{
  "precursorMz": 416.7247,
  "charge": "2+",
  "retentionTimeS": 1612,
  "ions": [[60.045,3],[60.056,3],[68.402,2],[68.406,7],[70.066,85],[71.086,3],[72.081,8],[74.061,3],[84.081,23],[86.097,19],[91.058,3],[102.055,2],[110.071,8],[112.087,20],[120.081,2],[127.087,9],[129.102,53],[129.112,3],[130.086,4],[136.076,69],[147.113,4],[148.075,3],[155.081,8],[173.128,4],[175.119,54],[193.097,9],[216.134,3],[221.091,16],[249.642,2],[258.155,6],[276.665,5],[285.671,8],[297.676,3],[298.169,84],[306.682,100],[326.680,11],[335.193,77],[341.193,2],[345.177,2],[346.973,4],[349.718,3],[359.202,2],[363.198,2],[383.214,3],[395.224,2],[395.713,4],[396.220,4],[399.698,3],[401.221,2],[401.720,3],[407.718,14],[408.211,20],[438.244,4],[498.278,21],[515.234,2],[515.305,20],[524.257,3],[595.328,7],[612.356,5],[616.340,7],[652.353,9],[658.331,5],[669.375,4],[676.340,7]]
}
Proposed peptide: YGPPSRR
Assignment confidence: moderate
Neutral mass: 831.435 Da
Assignments: 60.045: imm S, 70.066: imm P, 112.087: imm R-17, 127.087: int(GP-28), 129.112: imm R, 136.076: imm Y, 155.081: int(GP), 175.119: y1, 193.097: a2, 221.091: b2, 249.642: y4-17(2+), 258.155: y4(2+), 297.676: y5-18(2+), 298.169: y5-17(2+), 306.682: y5(2+), 326.680: y6-17(2+), 335.193: y6(2+), 341.193: int(PSR), 401.221: y3-17, 407.718: p-18(2+), 408.211: p-17(2+), 438.244: int(PPSR), 498.278: y4-17, 515.305: y4, 595.328: y5-17, 612.356: y5, 652.353: y6-17, 658.331: b6, 669.375: y6

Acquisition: The study covers Homo sapiens and Mus musculus. Digestion was done with trypsin. Data were collected on Q Exactive.